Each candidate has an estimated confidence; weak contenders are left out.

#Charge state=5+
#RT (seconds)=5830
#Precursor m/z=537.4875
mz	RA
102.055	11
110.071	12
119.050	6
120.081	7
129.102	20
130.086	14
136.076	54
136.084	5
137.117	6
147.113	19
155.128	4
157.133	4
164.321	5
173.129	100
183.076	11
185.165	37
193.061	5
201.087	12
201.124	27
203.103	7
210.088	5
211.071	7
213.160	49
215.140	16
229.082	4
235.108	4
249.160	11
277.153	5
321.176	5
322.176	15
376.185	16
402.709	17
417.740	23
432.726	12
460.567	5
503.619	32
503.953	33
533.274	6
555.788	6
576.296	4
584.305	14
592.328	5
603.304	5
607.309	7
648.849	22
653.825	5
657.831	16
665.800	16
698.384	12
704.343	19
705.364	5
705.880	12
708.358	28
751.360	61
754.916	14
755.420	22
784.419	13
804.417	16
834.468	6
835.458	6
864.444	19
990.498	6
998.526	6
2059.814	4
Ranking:
* (ac)-ESYSIYVYKVLKQVHPDTGISSK: very likely, 90%
Precursor mass error: +4.0 ppm | Bonds covered: 6 of 22 | Stretches of unproven order: E1-K9, V10-L11, K12-H15, P16-D17, T18-I20
Ion assignments: immonium Y (136.08); y14+++ isotope (503.95); y14+++ (503.62); y14++ isotope (755.42); y12++ (648.85); y1-H2O (129.10); y1 (147.11); y8++ (402.71); y8 (804.42); y14++ (754.92); y1-NH3 (130.09); immonium H (110.07); immonium E (102.06); y3 (321.18); y6 (592.33); y11-NH3++ (576.30)

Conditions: Derived from Homo sapiens. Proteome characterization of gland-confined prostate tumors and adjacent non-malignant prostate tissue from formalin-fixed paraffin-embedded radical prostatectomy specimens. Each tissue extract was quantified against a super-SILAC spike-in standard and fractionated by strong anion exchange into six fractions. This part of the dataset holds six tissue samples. Experimental condition: material: FFPE prostate tissue; extract: whole cell protein extract; method: super-SILAC spike-in, SAX fractionation, Q Exactive. Enzymatic digestion was performed using trypsin. Fragmented using HCD.